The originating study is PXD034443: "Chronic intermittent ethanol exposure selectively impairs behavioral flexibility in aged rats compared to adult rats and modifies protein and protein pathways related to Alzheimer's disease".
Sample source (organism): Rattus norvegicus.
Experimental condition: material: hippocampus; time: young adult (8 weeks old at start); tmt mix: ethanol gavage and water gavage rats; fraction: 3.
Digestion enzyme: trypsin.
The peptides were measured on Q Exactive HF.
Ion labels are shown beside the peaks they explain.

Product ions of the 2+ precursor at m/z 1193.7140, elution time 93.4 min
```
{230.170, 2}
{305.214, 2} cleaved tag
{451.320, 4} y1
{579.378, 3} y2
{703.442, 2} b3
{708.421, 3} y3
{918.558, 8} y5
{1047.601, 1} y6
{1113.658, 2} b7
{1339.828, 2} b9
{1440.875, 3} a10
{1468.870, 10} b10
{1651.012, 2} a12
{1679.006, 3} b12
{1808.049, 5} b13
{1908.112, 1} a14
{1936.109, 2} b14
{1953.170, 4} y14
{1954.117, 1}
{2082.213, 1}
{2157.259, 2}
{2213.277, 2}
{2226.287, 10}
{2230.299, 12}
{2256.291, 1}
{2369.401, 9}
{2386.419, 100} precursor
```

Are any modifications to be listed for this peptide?
Yep: a TMTpro tag on the N-terminus and a TMTpro tag on K15.

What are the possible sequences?
  (tmtpro)-EIRPALELLEPIEQK(tmtpro) (prob. 99%)

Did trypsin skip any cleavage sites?
None were missed.

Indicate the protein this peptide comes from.
Rab GDP dissociation inhibitor beta (Gdi2, P50399), residues 365 to 379.